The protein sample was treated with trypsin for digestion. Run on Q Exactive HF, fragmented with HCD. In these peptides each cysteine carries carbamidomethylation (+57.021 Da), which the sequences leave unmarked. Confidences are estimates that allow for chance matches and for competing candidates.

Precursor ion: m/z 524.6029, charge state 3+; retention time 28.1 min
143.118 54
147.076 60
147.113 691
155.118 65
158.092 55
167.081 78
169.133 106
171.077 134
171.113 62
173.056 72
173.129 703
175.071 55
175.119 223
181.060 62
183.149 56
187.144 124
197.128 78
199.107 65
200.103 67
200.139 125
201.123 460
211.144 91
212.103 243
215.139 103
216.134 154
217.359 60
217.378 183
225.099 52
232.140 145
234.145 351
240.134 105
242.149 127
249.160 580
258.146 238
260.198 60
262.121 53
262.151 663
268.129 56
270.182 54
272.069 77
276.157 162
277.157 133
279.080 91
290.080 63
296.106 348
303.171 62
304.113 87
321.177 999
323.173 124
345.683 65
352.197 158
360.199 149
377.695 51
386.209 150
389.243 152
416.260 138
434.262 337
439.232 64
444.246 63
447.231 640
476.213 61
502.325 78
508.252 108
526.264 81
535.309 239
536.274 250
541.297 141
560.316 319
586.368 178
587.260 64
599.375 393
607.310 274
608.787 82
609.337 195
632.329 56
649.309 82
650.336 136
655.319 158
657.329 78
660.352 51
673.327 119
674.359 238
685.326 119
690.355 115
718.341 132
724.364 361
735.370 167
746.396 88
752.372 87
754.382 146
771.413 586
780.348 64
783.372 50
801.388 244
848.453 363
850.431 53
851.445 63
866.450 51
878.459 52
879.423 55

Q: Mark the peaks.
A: {"y1-NH3": 158.092, "y1": 175.119, "a2": 187.144, "b2-H2O": 197.128, "b2": 215.139, "y2": 232.140, "b3": 352.197, "y3": 360.199, "y7-NH3++": 377.695, "y7++": 386.209, "b4": 439.232, "y4": 447.231, "b5-H2O": 508.252, "b5": 526.264, "y5": 560.316, "b6-H2O": 655.319, "y6-NH3": 657.329, "b6": 673.327, "y6": 674.359, "y7-NH3": 754.382, "y7": 771.413, "b7-H2O": 783.372, "b7": 801.388}

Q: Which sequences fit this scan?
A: TLHSSFQPNISQGR
Certainty: secure

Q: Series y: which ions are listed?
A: y1, y2, y3, y4, y5, y6 and y7.

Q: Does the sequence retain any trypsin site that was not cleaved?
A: There are none.